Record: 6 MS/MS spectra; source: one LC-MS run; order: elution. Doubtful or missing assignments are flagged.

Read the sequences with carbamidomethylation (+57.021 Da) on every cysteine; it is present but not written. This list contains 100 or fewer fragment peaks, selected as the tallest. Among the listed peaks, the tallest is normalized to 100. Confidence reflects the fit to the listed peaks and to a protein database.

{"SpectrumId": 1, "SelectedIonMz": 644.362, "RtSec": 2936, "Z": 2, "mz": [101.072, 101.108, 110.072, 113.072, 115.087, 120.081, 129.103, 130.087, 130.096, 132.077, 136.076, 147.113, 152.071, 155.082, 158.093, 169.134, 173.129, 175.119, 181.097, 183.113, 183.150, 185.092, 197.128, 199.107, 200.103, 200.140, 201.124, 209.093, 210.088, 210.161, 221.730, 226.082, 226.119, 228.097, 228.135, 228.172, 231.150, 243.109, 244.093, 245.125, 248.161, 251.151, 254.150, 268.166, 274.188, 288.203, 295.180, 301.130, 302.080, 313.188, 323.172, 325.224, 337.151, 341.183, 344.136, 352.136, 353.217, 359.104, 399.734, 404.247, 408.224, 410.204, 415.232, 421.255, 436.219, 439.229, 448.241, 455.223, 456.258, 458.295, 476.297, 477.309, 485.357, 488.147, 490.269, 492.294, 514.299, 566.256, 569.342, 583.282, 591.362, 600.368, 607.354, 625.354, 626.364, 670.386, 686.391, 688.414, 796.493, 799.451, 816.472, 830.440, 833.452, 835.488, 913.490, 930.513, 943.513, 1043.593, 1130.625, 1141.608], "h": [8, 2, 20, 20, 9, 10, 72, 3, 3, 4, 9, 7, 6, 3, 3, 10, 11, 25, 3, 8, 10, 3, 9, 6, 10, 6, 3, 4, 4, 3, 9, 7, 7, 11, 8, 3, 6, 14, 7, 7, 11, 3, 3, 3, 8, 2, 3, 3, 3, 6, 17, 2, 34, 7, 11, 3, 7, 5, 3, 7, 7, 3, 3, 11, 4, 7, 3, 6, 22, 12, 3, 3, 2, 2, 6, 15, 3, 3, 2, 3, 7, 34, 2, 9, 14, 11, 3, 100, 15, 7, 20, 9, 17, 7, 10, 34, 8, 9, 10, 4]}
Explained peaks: {"175.119": "y1 +R", "274.188": "y2 +V", "421.255": "y3 +F", "492.294": "y4 +A", "591.362": "y5 +V", "688.414": "y6 +P", "816.472": "y7 +Q", "930.513": "y8 +N", "1043.593": "y9 +I", "1130.625": "y10 +S", "245.125": "b2 +R(cit)S", "158.093": "y1-NH3", "799.451": "y7-NH3", "913.490": "y8-NH3", "228.097": "b2-NH3", "341.183": "b3-NH3", "455.223": "b4-NH3", "583.282": "b5-NH3", "130.096": "a1", "268.166": "int(PVA)", "415.232": "int(PVAF)", "439.229": "int(NQPV)", "514.299": "int(PVAFV)", "101.072": "imm. Q", "120.081": "imm. F"}
Ranking:
  R(cit)SINQPVAFVR	secure
PTMs: citrullination on R1 | Molecular formula: C57H94N18O16 | Matched intensity: 34% | Protein match: SRA stem-loop-interacting RNA-binding protein, mitochondrial (SLIRP, Q9GZT3) | Precursor neutral mass: 1286.709 Da
Apparently also in the isolation window: KVFDPVPVGVTK (2+, m/z 643.38): y1 147.113, b2 228.172, y2 248.161, y4 404.247, b4 490.269, y6 600.368, b6 686.391, y8 796.493

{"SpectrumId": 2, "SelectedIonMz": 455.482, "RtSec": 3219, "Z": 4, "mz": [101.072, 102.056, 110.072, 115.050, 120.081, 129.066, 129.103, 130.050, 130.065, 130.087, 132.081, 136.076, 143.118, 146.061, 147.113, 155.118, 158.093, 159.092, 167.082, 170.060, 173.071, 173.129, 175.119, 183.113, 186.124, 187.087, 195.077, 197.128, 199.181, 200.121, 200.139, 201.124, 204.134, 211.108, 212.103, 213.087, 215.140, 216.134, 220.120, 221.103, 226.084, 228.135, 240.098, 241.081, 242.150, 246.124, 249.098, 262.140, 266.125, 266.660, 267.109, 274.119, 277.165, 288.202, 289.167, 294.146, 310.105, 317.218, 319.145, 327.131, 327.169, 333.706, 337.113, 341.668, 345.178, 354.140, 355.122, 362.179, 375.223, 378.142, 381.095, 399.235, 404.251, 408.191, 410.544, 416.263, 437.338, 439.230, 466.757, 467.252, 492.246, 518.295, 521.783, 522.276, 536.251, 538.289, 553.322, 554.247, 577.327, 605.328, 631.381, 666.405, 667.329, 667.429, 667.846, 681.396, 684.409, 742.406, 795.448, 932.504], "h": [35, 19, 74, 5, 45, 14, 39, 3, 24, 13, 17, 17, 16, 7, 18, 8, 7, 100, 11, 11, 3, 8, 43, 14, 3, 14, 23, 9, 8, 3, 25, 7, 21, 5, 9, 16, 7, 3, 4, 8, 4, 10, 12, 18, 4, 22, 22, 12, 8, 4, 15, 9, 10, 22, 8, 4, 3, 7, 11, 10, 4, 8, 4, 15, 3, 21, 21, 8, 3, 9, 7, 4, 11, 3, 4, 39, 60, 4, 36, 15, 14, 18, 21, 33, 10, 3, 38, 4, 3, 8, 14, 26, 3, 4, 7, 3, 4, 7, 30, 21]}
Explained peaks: {"175.119": "y1 +R", "288.202": "y2 +L", "416.263": "y3 +Q", "553.322": "y4 +H", "277.165": "y4++", "666.405": "y5 +L", "333.706": "y5++", "795.448": "y6 +E", "932.504": "y7 +H", "466.757": "y7++", "158.093": "y1-NH3", "399.235": "y3-NH3", "200.121": "y3-NH3++", "521.783": "y8-H2O++", "522.276": "y8-NH3++", "240.098": "b2-H2O", "241.081": "b2-NH3", "354.140": "b3-H2O", "355.122": "b3-NH3", "101.072": "a1", "173.129": "int(LS-CO)", "183.113": "int(LS-H2O)", "200.139": "int(NL-CO)", "201.124": "int(LS)", "228.135": "int(NL)", "242.150": "int(QL)", "246.124": "int(SW-CO)", "249.098": "int(HE-H2O)", "266.125": "int(QH)", "267.109": "int(HE)", "274.119": "int(SW)", "102.056": "imm. E", "110.072": "imm. H", "159.092": "imm. W"}
Ranking:
  QENLSWQHELHQLR isolated at M+1	probable
PTMs: none | Molecular formula: C79H120N26O24 | Matched intensity: 53% | Protein match: Golgin subfamily B member 1 (GOLGB1, Q14789) | Precursor neutral mass: 1817.899 Da (M+1 peak)

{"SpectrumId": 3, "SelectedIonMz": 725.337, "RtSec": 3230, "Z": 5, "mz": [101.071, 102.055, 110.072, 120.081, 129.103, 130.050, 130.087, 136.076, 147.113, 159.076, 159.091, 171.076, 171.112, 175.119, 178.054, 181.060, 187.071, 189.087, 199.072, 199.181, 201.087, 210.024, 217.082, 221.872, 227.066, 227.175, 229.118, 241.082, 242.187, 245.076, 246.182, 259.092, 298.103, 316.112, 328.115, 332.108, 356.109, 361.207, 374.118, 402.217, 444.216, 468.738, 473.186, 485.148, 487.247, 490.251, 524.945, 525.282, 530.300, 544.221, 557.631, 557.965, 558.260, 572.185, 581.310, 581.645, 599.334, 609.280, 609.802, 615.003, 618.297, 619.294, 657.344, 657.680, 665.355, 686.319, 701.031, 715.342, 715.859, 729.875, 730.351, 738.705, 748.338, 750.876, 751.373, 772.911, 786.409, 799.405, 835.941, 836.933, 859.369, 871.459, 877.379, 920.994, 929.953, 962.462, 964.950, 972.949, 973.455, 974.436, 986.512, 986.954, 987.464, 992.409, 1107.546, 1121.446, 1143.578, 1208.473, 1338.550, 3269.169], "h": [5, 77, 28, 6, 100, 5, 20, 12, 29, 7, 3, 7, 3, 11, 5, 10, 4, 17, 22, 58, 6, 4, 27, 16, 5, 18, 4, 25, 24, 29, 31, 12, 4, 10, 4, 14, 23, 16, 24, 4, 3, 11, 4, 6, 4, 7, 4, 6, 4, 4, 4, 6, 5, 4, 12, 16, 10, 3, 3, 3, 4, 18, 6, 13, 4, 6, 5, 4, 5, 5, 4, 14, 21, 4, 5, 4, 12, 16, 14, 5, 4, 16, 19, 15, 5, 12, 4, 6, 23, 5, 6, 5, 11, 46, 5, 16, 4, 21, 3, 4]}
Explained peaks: {"147.113": "y1 +K", "246.182": "y2 +V", "361.207": "y3 +D", "490.251": "y4 +E", "619.294": "y5 +E", "748.338": "y6 +E", "877.379": "y7 +E", "992.409": "y8 +D", "1121.446": "y9 +E", "1208.473": "y10 +S", "242.187": "b2 +LK", "402.217": "b3 +C", "799.405": "b8", "468.738": "b9++ +H", "525.282": "b10++ +I", "729.875": "b14++", "786.409": "b15++ +L", "835.941": "b16++ +V", "557.631": "b16+++", "871.459": "b17++ +A", "581.310": "b17+++", "920.994": "b18++ +V", "657.344": "b19+++ +E", "1107.546": "b21++ +ED", "738.705": "b21+++", "129.103": "y1-H2O", "130.087": "y1-NH3", "859.369": "y7-H2O", "298.103": "int(EDA-H2O)", "316.112": "int(EDA)", "332.108": "int(SED)", "356.109": "int(EED-H2O)", "374.118": "int(EED)", "473.186": "int(VEED)", "101.071": "imm. Q", "102.055": "imm. E", "110.072": "imm. H", "557.965": "b16+++ M+1", "581.645": "b17+++ M+1", "657.680": "b19+++ M+1"}
Ranking:
  LKCGSGPVHISGQHLVAVEEDAESEDEEEEDVK isolated at M+1	probable
PTMs: only the fixed ones | Molecular formula: C150H237N41O61S | Matched intensity: 59% | Protein match: Nucleophosmin (NPM1, P06748) | Precursor neutral mass: 3621.649 Da (M+1 peak)

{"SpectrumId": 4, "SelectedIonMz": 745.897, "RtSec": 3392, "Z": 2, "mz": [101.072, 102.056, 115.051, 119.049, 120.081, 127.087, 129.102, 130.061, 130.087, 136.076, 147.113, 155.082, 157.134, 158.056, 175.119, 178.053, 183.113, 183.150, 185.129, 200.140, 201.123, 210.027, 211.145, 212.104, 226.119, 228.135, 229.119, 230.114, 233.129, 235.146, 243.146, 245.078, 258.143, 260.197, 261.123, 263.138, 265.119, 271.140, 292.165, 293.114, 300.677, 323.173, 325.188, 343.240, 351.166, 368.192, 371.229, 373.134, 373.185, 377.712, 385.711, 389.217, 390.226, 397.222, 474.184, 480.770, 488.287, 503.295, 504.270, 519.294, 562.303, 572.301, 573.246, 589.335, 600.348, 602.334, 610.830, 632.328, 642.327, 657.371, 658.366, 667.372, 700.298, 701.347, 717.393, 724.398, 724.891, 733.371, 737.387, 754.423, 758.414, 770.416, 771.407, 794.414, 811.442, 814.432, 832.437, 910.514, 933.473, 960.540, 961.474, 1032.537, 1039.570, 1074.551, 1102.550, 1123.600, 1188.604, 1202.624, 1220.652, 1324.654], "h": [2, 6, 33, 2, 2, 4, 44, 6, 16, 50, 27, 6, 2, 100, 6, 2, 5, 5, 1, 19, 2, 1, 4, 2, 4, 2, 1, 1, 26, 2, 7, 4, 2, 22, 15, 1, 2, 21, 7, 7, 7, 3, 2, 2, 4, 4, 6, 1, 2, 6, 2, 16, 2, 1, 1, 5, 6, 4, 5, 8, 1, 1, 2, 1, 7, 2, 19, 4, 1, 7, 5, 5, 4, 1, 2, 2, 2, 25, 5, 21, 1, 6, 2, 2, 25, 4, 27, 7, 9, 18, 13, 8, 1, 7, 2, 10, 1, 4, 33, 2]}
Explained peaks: {"147.113": "y1 +K", "260.197": "y2 +L", "504.270": "y4 +DE", "632.328": "y5 +Q", "733.371": "y6 +T", "832.437": "y7 +V", "960.540": "y8 +K", "480.770": "y8++", "1123.600": "y9 +Y", "562.303": "y9++", "1220.652": "y10 +P", "610.830": "y10++", "667.372": "y11++ +L", "158.056": "b1 +(carb)-N", "271.140": "b2 +L", "368.192": "b3 +P", "758.414": "b6 +YKV", "1102.550": "b9 +TQD", "129.102": "y1-H2O", "130.087": "y1-NH3", "371.229": "y3-H2O", "814.432": "y7-H2O", "658.366": "y11-H2O++", "351.166": "b3-NH3", "642.327": "b5-NH3", "130.061": "a1", "243.146": "a2", "1074.551": "a9", "737.387": "parent-NH3++", "183.113": "int(VT-H2O)", "183.150": "int(LP-CO)", "201.123": "int(VT)", "211.145": "int(LP)", "212.104": "int(TQ-H2O)", "230.114": "int(TQ)", "233.129": "int(PY-CO)", "245.078": "int(DE)", "261.123": "int(PY)", "292.165": "int(YK)", "373.134": "int(QDE)", "389.217": "int(PYK)", "474.184": "int(TQDE)", "488.287": "int(PYKV)", "589.335": "int(PYKVT)", "717.393": "int(PYKVTQ)", "101.072": "imm. Q", "102.056": "imm. E", "136.076": "imm. Y"}
Ranking:
  (carb)-NLPYKVTQDELK	secure
PTMs: carbamylation on the N-terminus | Molecular formula: C66H107N17O22 | Matched intensity: 69% | Protein match: Nucleolin (NCL, P19338) | Precursor neutral mass: 1489.779 Da
Apparently also in the isolation window: KAGNLTNAYVYEVGPGPGGITR (3+, m/z 745.39): y1 175.119, b2 200.140, y5 503.295, y6 600.348, y7 657.371, y8 754.423, b8 770.416, y9 811.442, y10 910.514, b9 933.473, y12 1202.624, b12 1324.654

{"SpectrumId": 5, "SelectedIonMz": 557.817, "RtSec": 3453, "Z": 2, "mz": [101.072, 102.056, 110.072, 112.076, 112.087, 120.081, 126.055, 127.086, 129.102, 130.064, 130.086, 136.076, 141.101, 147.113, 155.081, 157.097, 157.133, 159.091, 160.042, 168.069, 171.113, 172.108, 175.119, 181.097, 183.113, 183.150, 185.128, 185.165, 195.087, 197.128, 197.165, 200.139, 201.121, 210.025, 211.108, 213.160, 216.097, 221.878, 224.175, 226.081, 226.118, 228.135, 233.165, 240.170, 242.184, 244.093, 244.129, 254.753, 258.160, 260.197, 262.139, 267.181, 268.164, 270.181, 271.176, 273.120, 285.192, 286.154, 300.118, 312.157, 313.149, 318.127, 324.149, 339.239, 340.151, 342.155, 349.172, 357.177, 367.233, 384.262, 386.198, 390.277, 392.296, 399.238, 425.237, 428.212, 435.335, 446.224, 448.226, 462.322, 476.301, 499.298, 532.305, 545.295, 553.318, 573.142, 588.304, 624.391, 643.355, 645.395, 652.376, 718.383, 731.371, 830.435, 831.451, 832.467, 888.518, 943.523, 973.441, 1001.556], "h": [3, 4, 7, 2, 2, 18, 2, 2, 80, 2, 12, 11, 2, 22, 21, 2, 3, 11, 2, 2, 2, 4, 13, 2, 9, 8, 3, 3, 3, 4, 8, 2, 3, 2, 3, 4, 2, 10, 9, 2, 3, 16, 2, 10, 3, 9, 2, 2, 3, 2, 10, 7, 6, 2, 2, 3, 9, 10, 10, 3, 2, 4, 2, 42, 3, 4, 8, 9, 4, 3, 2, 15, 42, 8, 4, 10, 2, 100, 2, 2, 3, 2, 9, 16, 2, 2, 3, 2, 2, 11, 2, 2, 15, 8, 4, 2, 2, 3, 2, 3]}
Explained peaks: {"147.113": "y1 +K", "262.139": "y2 +D", "349.172": "y3 +S", "446.224": "y4 +P", "545.295": "y5 +V", "731.371": "y6 +W", "830.435": "y7 +V", "943.523": "y8 +L", "172.108": "b1 +(carb)-K", "285.192": "b2 +L", "384.262": "b3 +V", "129.102": "y1-H2O", "130.086": "y1-NH3", "244.129": "y2-H2O", "428.212": "y4-H2O", "267.181": "b2-H2O", "268.164": "b2-NH3", "367.233": "b3-NH3", "553.318": "b4-NH3", "652.376": "b5-NH3", "300.118": "int(PSD)", "399.238": "int(LVW)", "159.091": "imm. W"}
Ranking:
  (carb)-KLVWVPSDK	secure
PTMs: carbamylation on the N-terminus | Molecular formula: C52H83N13O14 | Matched intensity: 45% | Protein match: Myosin-9 (MYH9, P35579) | Precursor neutral mass: 1113.619 Da

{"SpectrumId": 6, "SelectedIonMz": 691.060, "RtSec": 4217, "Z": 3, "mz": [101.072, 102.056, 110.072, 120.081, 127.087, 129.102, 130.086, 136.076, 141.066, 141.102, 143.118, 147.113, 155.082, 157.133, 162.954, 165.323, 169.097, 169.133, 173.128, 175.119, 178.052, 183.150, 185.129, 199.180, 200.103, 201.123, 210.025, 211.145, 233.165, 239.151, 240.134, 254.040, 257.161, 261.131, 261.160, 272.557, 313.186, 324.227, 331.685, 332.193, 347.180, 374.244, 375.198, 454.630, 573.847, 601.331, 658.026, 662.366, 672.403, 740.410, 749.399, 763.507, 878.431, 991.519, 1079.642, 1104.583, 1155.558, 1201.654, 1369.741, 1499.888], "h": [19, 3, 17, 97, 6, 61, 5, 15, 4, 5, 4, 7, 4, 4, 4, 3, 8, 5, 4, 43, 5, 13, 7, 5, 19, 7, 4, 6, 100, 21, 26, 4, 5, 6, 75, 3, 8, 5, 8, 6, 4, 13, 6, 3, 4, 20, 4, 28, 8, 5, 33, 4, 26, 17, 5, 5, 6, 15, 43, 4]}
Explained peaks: {"175.119": "y1 +R", "662.366": "y5", "331.685": "y5++", "749.399": "y6 +S", "375.198": "y6++", "878.431": "y7 +E", "991.519": "y8 +L", "1104.583": "y9 +L", "1201.654": "y10 +P", "601.331": "y10++", "1369.741": "y12 +PA", "261.160": "b2 +IF", "374.244": "b3 +L", "1079.642": "b10", "740.410": "y13-H2O++", "233.165": "a2", "141.102": "int(PA-CO)", "157.133": "int(LA-CO)", "169.097": "int(PA)", "183.150": "int(PL-CO)", "185.129": "int(LA)", "200.103": "int(AQ)", "211.145": "int(PL)", "257.161": "int(QK)", "313.186": "int(LAQ)", "324.227": "int(PLL)", "101.072": "imm. Q", "102.056": "imm. E", "120.081": "imm. F"}
Ranking:
  IFLAQKPAPLLESPFKDR isolated at M+1	uncertain
  IFLAQ(deam)KPAPLLESPFKDR	outside chance
Deamidation and a 13C precursor both add about 1 Da.
Protein match: AP-3 complex subunit beta-1 (AP3B1, O00203) | Precursor neutral mass: 2070.158 Da (M+1 peak)

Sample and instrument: Source organism: Homo sapiens. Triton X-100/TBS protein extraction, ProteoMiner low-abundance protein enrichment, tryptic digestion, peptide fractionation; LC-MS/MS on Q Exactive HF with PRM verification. Digestion was done with trypsin. Peptide fragmentation: HCD.